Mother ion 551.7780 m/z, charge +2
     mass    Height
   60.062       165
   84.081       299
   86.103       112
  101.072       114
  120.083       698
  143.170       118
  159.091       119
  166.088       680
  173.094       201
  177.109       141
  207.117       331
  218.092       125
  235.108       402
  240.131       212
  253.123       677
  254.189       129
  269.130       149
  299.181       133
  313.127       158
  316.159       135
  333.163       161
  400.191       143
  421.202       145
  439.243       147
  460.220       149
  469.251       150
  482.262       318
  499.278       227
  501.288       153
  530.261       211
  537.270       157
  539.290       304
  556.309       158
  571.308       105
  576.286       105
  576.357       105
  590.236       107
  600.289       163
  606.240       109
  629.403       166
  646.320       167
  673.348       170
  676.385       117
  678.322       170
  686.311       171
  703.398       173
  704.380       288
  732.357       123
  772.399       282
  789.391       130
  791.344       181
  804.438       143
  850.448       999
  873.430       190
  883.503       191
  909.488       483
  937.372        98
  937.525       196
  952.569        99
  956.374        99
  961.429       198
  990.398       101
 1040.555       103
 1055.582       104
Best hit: KEIQGFFSF, 0.90
Elemental formula: C54H75N11O14
Calculated mass: 1101.5495 Da
Mass error: -7.3 ppm
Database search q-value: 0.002
Source protein: Phosphoribosyl pyrophosphate synthase-associated protein 1 (PRPSAP1, Q14558)
Species: Homo sapiens
Ions assigned:
84.081 imm. K-NH3
101.072 imm. Q
120.083 imm. F
166.088 y1
235.108 y2-H2O
240.131 b2-H2O
253.123 y2
333.163 internal QGF
400.191 y3
460.220 b8-H2O++
469.251 b8++
482.262 b4-NH3
499.278 b4
539.290 b5-NH3
556.309 b5
703.398 b6
732.357 y6
850.448 b7
909.488 a8
937.525 b8

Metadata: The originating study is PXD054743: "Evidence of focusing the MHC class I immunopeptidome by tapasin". organism=Homo sapiens. Conditions of this sample: strain: LCL 721.220; material: B-lymphoblast cell line; genotype: HLA-B*44:05 W147A mutant with tapasin; extract: MHC class I immunoaffinity purified peptides, acid eluted; fraction: 4. Digestion: none; peptides measured without protease treatment. The mass spectrometer used for acquisition was TripleTOF 5600.